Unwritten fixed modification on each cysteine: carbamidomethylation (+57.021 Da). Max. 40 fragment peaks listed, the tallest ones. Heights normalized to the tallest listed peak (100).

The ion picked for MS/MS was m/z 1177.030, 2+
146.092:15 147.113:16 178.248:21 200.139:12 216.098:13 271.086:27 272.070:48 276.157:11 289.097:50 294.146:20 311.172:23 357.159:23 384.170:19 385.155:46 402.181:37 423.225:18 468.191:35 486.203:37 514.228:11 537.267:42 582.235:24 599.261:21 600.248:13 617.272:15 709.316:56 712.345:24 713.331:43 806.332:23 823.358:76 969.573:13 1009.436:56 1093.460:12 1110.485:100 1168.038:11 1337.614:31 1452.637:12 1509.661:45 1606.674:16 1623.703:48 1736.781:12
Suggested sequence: none found

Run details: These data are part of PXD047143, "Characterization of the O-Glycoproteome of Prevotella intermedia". Origin (species): Prevotella intermedia ATCC 25611 = DSM 20706. The sample: strain: ATCC 25611. Digested with trypsin. The instrument in this experiment was Orbitrap Fusion Lumos.